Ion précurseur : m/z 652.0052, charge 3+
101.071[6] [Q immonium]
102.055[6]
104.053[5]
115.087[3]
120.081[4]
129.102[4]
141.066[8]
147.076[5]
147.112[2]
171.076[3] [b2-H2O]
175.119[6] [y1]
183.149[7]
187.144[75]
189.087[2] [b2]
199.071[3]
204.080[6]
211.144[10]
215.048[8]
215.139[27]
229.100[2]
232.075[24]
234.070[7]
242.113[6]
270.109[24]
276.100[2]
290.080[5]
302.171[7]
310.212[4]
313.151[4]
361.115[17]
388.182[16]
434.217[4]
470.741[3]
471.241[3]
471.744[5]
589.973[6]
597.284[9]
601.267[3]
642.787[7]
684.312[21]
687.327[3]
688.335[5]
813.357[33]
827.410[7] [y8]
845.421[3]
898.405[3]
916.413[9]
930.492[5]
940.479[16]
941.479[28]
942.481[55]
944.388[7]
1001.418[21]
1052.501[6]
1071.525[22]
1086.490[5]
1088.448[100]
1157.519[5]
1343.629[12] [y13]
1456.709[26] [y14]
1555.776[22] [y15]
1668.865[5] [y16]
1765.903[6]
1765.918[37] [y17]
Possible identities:
* TSPLVLDSNTVTQGHTAGR [90%]
Modifications: none
Molecular formula: C81H136N26O30
Error: +1.1 ppm
Bonds covered: 7 of 18
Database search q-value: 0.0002
Protein match: Transmembrane protein 131 (TMEM131, Q92545)
Protein's organism: Homo sapiens
Precursor neutral mass: 1952.994 Da
Order not fixed by the main ion series: T1-S2, D7-V11, T12-G18

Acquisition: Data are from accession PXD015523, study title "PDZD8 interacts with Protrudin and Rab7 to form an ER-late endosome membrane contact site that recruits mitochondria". Material from Homo sapiens was analysed. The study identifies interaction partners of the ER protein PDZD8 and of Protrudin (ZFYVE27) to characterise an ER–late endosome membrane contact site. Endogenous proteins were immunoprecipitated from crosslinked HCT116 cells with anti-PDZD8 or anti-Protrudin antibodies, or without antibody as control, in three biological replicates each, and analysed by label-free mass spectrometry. The proteins had been digested by trypsin. Spectra from Q Exactive Plus. Note that fragments of known charge are reported as if singly charged.